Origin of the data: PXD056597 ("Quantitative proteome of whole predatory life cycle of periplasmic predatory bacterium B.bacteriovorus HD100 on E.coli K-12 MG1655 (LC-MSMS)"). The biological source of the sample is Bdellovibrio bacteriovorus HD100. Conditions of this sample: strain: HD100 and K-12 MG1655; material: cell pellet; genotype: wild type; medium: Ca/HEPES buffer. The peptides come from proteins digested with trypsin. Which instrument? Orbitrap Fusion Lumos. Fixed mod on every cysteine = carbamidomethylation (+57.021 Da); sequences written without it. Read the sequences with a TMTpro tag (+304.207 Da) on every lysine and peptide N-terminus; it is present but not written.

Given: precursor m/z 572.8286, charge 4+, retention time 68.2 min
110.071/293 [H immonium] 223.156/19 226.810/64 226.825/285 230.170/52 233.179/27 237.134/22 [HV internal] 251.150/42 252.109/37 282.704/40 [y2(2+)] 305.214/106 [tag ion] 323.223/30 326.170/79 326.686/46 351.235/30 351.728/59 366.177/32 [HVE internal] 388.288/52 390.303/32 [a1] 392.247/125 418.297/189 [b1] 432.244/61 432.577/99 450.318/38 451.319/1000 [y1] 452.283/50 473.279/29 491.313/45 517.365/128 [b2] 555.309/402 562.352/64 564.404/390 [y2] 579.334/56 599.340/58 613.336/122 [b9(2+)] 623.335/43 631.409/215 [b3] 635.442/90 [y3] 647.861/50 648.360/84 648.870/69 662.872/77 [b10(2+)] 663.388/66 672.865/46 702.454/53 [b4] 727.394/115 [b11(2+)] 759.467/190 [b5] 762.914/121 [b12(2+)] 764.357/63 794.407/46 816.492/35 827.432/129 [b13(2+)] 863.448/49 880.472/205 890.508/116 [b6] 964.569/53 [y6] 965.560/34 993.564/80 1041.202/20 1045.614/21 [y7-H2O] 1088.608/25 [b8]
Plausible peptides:
1. LVNAGMPTHVEAEALK	0.99
Molecular formula: C89[13C]14H172N22[15N]4O29S | Calculated mass: 2287.2855 Da | Error: -0.1 ppm | Backbone bonds with an ion: 14 of 15 | From protein: Lon protease 2 (lon2, Q6MGP8) | Location: 263-278 | Neutral mass: 2287.285 Da